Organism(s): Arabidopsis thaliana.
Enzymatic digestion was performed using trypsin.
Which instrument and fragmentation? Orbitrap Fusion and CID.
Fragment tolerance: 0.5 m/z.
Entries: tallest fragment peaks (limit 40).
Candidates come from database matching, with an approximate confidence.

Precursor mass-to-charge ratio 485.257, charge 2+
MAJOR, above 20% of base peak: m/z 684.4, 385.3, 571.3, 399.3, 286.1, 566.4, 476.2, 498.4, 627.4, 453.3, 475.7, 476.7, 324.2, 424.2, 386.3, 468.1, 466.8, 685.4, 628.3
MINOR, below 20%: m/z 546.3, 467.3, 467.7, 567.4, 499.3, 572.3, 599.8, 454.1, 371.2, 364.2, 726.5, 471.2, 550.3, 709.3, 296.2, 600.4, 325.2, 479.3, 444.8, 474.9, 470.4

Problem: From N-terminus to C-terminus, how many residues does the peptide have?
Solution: It has 8 residues.

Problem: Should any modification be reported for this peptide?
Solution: Modifications to report: none.

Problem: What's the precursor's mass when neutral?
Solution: It comes to 968.499 Da, via (m/z − 1.00728) × 2.

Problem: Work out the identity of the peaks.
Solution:
684.4	y5
571.3	y4
399.3	b4
286.1	b3
476.2	prec-H2O++
424.2	y3
685.4	y5 13C
546.3	b5
572.3	y4 13C
709.3	b6

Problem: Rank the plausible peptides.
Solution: DGLLFYNK
Assignment confidence: confident, 99%

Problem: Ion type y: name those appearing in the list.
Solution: y3, y4 and y5.

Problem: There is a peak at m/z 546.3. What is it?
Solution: Ion: b5. m/z: 546.3. Corresponds to the first 5 residues (DGLLF), charge 1+.

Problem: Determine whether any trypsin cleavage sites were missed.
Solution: None present.

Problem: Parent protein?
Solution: Snurportin-1 (At4g24880, Q93ZD6), residues 256 to 263 (not unique: other genes encoding it, 4).